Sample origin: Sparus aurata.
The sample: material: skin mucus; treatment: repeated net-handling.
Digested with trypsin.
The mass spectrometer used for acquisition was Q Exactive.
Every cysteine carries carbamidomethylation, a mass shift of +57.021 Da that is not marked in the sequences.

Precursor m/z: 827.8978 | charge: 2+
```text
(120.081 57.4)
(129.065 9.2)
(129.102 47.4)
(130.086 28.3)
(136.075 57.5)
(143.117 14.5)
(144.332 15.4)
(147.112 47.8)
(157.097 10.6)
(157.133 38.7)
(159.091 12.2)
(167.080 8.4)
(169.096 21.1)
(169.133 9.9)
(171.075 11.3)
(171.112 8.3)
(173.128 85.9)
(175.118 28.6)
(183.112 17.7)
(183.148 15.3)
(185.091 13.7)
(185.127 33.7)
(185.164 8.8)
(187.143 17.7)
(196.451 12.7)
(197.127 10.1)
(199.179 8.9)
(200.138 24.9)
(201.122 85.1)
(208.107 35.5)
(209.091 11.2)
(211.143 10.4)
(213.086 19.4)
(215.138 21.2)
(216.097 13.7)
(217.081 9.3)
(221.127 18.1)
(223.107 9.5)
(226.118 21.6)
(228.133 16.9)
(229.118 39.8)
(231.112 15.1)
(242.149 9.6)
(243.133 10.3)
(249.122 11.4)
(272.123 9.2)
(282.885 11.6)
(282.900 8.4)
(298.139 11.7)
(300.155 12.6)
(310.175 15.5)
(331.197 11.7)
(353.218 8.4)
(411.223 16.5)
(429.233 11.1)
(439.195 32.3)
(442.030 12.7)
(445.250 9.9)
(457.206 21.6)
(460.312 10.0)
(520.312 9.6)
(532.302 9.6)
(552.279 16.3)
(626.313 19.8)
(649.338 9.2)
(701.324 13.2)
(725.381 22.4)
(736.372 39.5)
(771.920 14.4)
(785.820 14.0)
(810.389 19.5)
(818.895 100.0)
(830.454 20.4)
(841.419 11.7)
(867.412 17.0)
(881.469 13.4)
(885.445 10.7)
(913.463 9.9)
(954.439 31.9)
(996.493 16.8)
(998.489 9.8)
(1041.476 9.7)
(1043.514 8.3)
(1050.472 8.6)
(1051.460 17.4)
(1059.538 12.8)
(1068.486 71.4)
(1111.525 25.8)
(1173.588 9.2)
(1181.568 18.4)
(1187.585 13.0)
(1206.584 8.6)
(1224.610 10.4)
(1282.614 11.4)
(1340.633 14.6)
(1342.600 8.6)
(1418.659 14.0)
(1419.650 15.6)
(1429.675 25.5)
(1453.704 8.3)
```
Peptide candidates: {"QPFTINSMSGFGVNR": "good"}
Modifications: none; Formula: C72H111N21O22S; Precursor error: -7.4 ppm; Bonds covered: 10 of 14; Protein's organism: Sparus aurata; Precursor neutral mass: 1653.781 Da
Annotated peaks: 120.08 -> imm. F | 175.12 -> y1 | 208.11 -> b2-H2O | 209.09 -> b2-NH3 | 226.12 -> b2 | 445.25 -> y4 | 457.21 -> b4-NH3 | 649.34 -> y6 | 736.37 -> y7 | 818.90 -> precursor-H2O++ | 867.41 -> y8 | 954.44 -> y9 | 1050.47 -> y10-H2O | 1051.46 -> y10-NH3 | 1068.49 -> y10 | 1181.57 -> y11 | 1282.61 -> y12 | 1429.68 -> y13